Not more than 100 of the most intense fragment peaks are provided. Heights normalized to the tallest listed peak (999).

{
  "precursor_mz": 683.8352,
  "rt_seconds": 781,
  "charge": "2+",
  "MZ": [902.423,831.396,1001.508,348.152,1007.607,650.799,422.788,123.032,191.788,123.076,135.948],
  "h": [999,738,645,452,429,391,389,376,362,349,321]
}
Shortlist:
* YTTVADNENALR | 0.90
Chemical formula: C57H91N17O22
Monoisotopic mass: 1365.6525 Da
Mass error: +2.5 ppm
Explained intensity: 52%
Backbone bonds with an ion: 3 of 11
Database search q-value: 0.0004
Organism: Eubacterium maltosivorans
Observed mass: 1365.656 Da
Explained peaks:
y7	831.396
y8	902.423
y9	1001.508
b3-18	348.152

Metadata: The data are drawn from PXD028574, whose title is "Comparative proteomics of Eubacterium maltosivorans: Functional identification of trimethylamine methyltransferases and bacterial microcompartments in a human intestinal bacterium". Material from Eubacterium maltosivorans was analysed. Eubacterium maltosivorans, a human gut bacterium, was grown on different quaternary amines (carnitine, choline, betaine) and a further condition to identify proteins such as trimethylamine methyltransferases and bacterial microcompartment proteins involved in their degradation. Each condition was done in two biological replicates and analysed by shotgun proteomics. The sample: material: cells; medium: basal medium with 2.5 g/L peptone and 2.5 g/L yeast extract; treatment: betaine; dose: 20 mM; time: late exponential phase. The protease here was trypsin. Mass spectrometer Orbitrap Exploris 480, fragmentation HCD.